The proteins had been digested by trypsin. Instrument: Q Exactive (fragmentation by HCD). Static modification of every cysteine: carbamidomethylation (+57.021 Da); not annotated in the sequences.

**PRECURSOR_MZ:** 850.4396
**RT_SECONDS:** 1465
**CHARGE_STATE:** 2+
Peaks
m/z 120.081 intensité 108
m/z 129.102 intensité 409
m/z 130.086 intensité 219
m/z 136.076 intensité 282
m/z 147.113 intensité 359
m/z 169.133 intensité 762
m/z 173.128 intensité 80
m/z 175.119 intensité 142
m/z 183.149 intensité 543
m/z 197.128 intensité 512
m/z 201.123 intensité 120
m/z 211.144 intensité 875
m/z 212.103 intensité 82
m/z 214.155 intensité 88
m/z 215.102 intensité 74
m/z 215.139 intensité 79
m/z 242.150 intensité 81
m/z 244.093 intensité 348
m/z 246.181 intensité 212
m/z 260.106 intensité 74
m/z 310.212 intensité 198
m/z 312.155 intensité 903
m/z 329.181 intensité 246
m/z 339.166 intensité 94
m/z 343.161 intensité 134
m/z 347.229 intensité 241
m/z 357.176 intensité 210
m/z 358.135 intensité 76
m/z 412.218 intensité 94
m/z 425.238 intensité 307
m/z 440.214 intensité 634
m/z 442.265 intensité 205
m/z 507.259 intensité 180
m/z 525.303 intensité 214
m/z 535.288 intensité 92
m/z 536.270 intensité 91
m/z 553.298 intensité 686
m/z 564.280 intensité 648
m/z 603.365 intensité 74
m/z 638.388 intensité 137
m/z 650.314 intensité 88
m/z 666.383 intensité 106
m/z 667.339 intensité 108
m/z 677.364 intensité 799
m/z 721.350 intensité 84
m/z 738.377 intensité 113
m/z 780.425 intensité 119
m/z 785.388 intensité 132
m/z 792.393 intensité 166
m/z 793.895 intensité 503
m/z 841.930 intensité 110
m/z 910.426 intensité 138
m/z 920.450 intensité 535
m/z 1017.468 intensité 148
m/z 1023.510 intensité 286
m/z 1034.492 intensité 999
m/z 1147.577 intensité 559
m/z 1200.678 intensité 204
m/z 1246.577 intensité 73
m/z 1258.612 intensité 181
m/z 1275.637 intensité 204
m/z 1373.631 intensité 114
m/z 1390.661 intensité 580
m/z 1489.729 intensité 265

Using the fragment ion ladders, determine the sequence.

For precursor m/z 850.4396 and charge 2+: neutral mass 1698.865 Da.

The y series is read from the C-terminus and starts from water plus a proton (19.018):
y1 147.113: +128.095 = K
y2 246.181: +99.068 = V
y3 347.229: +101.048 = T
y4 507.259: +160.030 = C(+57.02)
y5 564.280: +57.021 = G
y6 677.364: +113.084 = L/I
y7 792.393: +115.029 = D
y 920.450: +128.057 = a gap consistent with Q, or A + G
y 1034.492: +114.042 = N
y 1147.577: +113.085 = L/I
y 1275.637: +128.060 = Q
From the last y ion to the intact peptide (MH+): 424.23 = an unread stretch

The b series goes from the N-terminus, and its starting value is a proton (1.007):
b2 197.128: +196.121 = a gap consistent with P + V
b4 425.238: +228.110 = a gap consistent with D + L/I, or E + V, or M + P
b5 553.298: +128.060 = Q
b6 666.383: +113.085 = L/I
b7 780.425: +114.042 = N
b 1023.510: +243.085 = a gap consistent with D + Q, or E + N, or G + W

Result: (196.121 Da)(228.110 Da)QLN(128.057 Da)DLGCTVK, incomplete where a mass is shown. Leu and Ile weigh the same, so both are written L.

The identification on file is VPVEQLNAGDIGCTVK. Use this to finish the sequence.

196.121 Da is VP, whose residues add up to 196.121.
228.110 Da is VE, whose residues add up to 228.111.
128.057 Da is AG, whose residues add up to 128.059.
The peptide's calculated mass is 1698.861 Da.

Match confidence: almost certain, 99%
What each peak is: 129.102 is y1-H2O | 130.086 is y1-NH3 | 147.113 is y1 | 169.133 is a2 | 173.128 is int(TV-CO) | 197.128 is b2 | 201.123 is int(TV) | 214.155 is int(QL-CO) | 242.150 is int(QL) | 244.093 is int(AGD) | 246.181 is y2 | 339.166 is int(VEQ-H2O) | 343.161 is int(GDIG) | 347.229 is y3 | 357.176 is int(VEQ) | 358.135 is int(NAGD) | 425.238 is b4 | 507.259 is y4 | 525.303 is a5 | 535.288 is b5-H2O | 536.270 is b5-NH3 | 553.298 is b5 | 564.280 is y5 | 638.388 is a6 | 666.383 is b6 | 677.364 is y6 | 780.425 is b7 | 792.393 is y7 | 841.930 is p-NH3++ | 920.450 is y9 | 1017.468 is y10-NH3 | 1023.510 is b10 | 1034.492 is y10 | 1147.577 is y11 | 1258.612 is y12-NH3 | 1275.637 is y12